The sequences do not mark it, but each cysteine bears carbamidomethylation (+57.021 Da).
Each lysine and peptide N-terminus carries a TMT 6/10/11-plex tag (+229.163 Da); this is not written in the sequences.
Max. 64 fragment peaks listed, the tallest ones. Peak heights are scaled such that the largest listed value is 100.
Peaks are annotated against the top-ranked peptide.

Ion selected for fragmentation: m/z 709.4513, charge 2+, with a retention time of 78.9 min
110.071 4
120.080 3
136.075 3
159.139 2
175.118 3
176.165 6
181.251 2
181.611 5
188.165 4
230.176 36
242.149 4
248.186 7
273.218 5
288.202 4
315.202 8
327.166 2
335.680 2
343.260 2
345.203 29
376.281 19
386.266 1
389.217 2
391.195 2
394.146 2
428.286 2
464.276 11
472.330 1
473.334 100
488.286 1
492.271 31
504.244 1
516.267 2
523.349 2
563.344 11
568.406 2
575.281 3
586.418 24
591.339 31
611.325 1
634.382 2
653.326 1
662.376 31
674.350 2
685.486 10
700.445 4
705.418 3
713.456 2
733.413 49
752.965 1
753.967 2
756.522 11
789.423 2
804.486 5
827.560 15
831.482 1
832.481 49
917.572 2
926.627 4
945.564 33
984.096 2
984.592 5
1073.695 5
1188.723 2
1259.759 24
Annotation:
m/z 376.281: y1 +K
m/z 473.334: y2 +P
m/z 586.418: y3 +L
m/z 685.486: y4 +V
m/z 756.522: y5 +A
m/z 827.560: y6 +A
m/z 926.627: y7 +V
m/z 1073.695: y8 +F
m/z 345.203: b1 +D
m/z 492.271: b2 +F
m/z 591.339: b3 +V
m/z 662.376: b4 +A
m/z 733.413: b5 +A
m/z 832.481: b6 +V
m/z 945.564: b7 +L
m/z 568.406: y3-H2O
m/z 464.276: a2
m/z 563.344: a3
m/z 634.382: a4
m/z 705.418: a5
m/z 804.486: a6
m/z 917.572: a7
m/z 700.445: precursor-H2O^2+
m/z 242.149: int VAA
m/z 120.080: imm. F
Matches:
  DFVAAVLPK	99%
Modifications: only the fixed ones; Formula: C62[13C]8H114N12[15N]2O16; Theoretical neutral mass: 1416.8746 Da; Precursor mass error: +9.5 ppm; Intensity explained: 75%; Cleavages seen: 8 of 8; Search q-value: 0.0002; Taxon: Escherichia coli; Precursor neutral mass: 1416.888 Da; Stretches of unproven order: none

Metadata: The specimen is from Escherichia coli. Recorded for this sample: strain: DH5-alpha; material: cell lysate digest; medium: LB broth. Protease for the digest: trypsin. The instrument in this experiment was Orbitrap Fusion; ions were fragmented by HCD.